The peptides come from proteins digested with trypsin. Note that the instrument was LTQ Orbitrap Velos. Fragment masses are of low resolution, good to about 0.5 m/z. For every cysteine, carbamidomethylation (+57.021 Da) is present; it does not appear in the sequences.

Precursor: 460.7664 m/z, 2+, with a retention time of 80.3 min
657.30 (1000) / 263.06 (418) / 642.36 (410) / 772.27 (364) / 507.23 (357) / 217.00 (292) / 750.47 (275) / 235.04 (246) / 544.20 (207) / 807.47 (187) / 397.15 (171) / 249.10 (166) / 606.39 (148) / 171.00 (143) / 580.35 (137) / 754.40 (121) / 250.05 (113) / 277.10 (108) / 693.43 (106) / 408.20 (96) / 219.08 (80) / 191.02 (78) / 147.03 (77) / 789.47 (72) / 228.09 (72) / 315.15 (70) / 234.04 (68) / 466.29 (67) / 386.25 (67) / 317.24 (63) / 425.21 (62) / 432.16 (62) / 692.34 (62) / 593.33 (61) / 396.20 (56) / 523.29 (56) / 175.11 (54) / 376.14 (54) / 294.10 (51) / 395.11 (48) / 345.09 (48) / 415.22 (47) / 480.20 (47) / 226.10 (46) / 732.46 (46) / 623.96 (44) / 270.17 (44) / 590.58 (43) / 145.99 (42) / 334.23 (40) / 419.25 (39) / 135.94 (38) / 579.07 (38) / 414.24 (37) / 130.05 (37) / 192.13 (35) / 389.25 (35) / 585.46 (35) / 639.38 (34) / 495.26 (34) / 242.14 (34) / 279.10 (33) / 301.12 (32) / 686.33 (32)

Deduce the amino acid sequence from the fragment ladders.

The 2+ precursor ion, m/z 460.7664, has neutral mass 919.518 Da.

Stepping through the y ions from the C-terminus, beginning from water plus a proton (19.018):
y1 147.03: +128.01 = K/Q
y2 294.10: +147.07 = F
y3 408.20: +114.10 = N
y4 507.23: +99.03 = V
y5 606.39: +99.16 = V
y6 693.43: +87.04 = S
y7 750.47: +57.04 = G
y8 807.47: +57.00 = G
Spacing between the final y ion and MH+: 113.06 = L/I

b-ion ladder, read starting at the N-terminus, from a single proton (1.007):
b2 171.00: +169.99 = tentatively A + V, or G + L/I, order unknown
b3 228.09: +57.09 = G
b4 315.15: +87.06 = S
b5 414.24: +99.09 = V

Record: peptide LGGSVVNFK, matched; mass 919.513 Da, calculated. Caveat: nothing in these steps tells L from I or K from Q.

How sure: high
Peak labels:
  147.03 y1
  294.10 y2
  408.20 y3
  507.23 y4
  606.39 y5
  693.43 y6
  750.47 y7
  807.47 y8
  171.00 b2
  228.09 b3
  315.15 b4
  414.24 b5
  130.05 y1-NH3
  277.10 y2-NH3
  732.46 y7-H2O
  789.47 y8-H2O
  396.20 b5-H2O
  495.26 b6-H2O